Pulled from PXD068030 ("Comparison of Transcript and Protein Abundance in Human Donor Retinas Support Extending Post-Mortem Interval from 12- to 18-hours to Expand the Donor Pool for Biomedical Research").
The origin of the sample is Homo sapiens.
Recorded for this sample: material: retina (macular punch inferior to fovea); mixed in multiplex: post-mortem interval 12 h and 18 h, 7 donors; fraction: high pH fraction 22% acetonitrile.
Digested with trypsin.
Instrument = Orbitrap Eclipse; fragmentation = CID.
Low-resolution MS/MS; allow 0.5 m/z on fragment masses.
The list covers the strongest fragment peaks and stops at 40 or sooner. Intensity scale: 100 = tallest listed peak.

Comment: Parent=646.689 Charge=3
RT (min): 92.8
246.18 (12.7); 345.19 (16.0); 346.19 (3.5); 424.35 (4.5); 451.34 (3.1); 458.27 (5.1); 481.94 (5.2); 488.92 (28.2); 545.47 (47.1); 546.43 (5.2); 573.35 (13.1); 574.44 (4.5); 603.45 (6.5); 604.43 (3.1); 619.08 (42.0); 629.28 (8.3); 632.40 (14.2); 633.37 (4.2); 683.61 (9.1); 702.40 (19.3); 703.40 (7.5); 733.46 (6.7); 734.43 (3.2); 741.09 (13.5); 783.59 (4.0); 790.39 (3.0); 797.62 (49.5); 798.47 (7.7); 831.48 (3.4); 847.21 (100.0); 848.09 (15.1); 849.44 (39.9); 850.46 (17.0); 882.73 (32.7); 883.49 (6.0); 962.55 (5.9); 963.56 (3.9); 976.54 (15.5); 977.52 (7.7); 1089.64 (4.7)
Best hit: (+304.21)-DLVTGGELFEDIVAR (99%)
Mods: a TMTpro tag on the N-terminus; Matched intensity: 89%; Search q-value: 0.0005; Precursor neutral mass: 1937.045 Da; Peptide ends: one end was not made by the enzyme; Residues the ladder does not order: D1-V3, G6-E7
What each peak is: y2 (246.18), y3 (345.19), y4 (458.27), y8²⁺ (481.94), b7²⁺ (488.92), b8²⁺ (545.47), y5 (573.35), y5 isotope (574.44), y11²⁺ (603.45), b9²⁺ (619.08), b3 (632.40), b3 isotope (633.37), b10²⁺ (683.61), y6 (702.40), b4 (733.46), b4 isotope (734.43), b11²⁺ (741.09), b5 (790.39), b12²⁺ (797.62), y7-H2O (831.48), b13²⁺ (847.21), y7 (849.44), y7 isotope (850.46), b14²⁺ (882.73), y8 (962.55), y8 isotope (963.56), b7 (976.54), b7 isotope (977.52), b8 (1089.64)